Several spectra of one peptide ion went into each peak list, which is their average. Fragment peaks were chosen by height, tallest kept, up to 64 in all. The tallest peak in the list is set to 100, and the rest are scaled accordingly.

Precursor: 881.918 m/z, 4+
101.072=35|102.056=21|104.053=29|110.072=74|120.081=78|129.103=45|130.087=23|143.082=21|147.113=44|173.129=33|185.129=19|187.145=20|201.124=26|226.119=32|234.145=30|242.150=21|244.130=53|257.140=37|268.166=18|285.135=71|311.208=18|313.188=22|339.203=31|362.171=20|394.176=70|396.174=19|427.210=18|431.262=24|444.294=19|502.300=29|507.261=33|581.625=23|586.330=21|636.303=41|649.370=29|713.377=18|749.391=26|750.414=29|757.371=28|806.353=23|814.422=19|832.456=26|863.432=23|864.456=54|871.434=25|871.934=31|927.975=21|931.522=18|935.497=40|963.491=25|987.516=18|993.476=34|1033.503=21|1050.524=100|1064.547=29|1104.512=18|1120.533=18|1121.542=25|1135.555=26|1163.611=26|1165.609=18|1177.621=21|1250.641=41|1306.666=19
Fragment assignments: {"101.072": "imm. Q", "104.053": "imm. M", "120.081": "imm. F", "129.103": "y1-H2O", "130.087": "y1-NH3", "143.082": "b2", "147.113": "y1", "226.119": "b3-H2O", "244.130": "b3", "339.203": "b4-H2O", "431.262": "y4", "502.300": "y5", "649.370": "y6", "750.414": "y7", "864.456": "y8", "935.497": "y9", "987.516": "b10", "1033.503": "y10-NH3", "1050.524": "y10", "1163.611": "y11", "1250.641": "y12"}
Peptide call: AATIQTDKGTFTSDGTAFDGASMSIDANTFANAVK (prob. 0.90)
PTMs: none | Calculated monoisotopic mass: 3523.6413 Da | Explained intensity: 41% | Order taken from the database: I4-T10, F11-M23, N32-V34

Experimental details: The sample was prepared from Escherichia coli. The data were collected using HCD fragmentation.